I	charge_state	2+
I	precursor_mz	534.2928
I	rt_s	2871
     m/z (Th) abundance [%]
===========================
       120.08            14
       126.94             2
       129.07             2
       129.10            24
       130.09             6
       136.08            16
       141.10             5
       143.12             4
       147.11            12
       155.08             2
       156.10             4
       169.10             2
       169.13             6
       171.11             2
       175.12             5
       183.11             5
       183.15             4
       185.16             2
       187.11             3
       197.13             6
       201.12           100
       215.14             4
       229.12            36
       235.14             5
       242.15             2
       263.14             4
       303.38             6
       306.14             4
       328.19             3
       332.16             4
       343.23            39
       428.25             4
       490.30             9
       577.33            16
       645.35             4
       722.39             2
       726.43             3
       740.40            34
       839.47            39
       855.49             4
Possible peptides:
1. DIVYSFPVK 0.99
Mods: none
Chemical formula: C52H78N10O14
Calculated mass: 1066.5699 Da
Error: +1.1 ppm
Explained intensity: 84%
Observed mass: 1066.571 Da
Peak annotations:
- y1, 147.11
- y3, 343.23
- y4, 490.30
- y5, 577.33
- y6, 740.40
- y7, 839.47
- b2, 229.12
- b3, 328.19
- y1-18, 129.10
- y1-17, 130.09
- y6-18, 722.39
- a2, 201.12
- internal PV-28, 169.13
- internal PV, 197.13
- internal VY-28, 235.14
- internal VY, 263.14
- internal SFP, 332.16
- imm(F), 120.08
- imm(Y), 136.08

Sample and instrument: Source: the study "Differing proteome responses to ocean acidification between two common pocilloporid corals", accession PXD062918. The sample derives from Stylophora pistillata. Experimental condition: material: whole body tissue; treatment: seawater pCO2 ~940 ppm; time: 62 days; medium: seawater at 28 C; method: Q Exactive HF, label-free. Digestion of the proteins employed trypsin. Method used for fragmentation: HCD.